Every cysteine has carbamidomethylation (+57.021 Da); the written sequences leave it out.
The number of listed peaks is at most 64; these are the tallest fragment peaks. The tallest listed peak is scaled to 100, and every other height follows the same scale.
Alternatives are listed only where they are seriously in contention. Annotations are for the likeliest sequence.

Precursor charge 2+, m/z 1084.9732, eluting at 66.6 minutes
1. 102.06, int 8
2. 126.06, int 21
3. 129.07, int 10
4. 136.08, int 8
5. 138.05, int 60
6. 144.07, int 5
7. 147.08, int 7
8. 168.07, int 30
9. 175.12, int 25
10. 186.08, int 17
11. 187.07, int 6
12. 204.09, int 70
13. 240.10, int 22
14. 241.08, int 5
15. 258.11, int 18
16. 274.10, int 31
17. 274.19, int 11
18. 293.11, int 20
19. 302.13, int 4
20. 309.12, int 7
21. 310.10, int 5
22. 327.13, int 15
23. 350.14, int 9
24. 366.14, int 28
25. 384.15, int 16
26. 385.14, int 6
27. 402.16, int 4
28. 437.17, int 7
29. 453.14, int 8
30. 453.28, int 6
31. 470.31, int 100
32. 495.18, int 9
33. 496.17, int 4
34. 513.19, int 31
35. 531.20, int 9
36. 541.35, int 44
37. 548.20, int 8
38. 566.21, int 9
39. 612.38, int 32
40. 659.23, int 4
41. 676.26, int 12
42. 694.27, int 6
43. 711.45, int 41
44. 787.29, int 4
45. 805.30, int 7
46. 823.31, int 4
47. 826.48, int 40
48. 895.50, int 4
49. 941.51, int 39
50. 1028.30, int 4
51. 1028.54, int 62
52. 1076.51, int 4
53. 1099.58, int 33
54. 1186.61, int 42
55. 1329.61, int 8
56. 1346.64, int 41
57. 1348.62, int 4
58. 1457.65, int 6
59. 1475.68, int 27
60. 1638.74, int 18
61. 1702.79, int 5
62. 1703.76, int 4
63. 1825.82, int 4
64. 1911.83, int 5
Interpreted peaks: y1 +R 175.12 | y2 +V 274.19 | y4 +PV 470.31 | y5 +A 541.35 | y6 +A 612.38 | y7 +V 711.45 | y8 +D 826.48 | y9 +N(deam) 941.51 | y10 +S 1028.54 | y11 +A 1099.58 | y12 +S 1186.61 | y13 +C 1346.64 | y14 +E 1475.68 | y15 +Y 1638.74 | y18 +SGE 1911.83 | b2 +EQ 258.11 | b4 +SG 402.16 | b5 +E 531.20 | b6 +Y 694.27 | b7 +E 823.31 | y4-NH3 453.28 | y13-NH3 1329.61 | b2-H2O 240.10 | b2-NH3 241.08 | b3-H2O 327.13 | b4-H2O 384.15 | b4-NH3 385.14 | b5-H2O 513.19 | b6-H2O 676.26 | b7-H2O 805.30 | a1 102.06 | int. GE 187.07 | int. SGE 274.10 | int. EY 293.11 | int. GEY 350.14 | int. SGEY 437.17 | int. YEC 453.14 | Y immonium 136.08
Candidate peptides:
  EQSGEYECSASN(deam)DVAAPVVR [almost certain]
Mods: deamidation on N12; Molecular formula: C88H137N25O37S; Theoretical neutral mass: 2167.9328 Da; Precursor error: -0.4 ppm; Matched intensity: 71%; Backbone bonds with an ion: 16 of 19; Protein's organism: Mus musculus; Order not shown by the fragments: E1-Q2, S3-G4, P17-V18

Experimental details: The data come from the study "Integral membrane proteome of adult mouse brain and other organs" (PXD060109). Derived from Mus musculus. Experimental condition: genotype: wild type; material: forebrain; extract: integral membrane fraction (carbonate-extracted); time: adult. The proteins underwent trypsin digestion.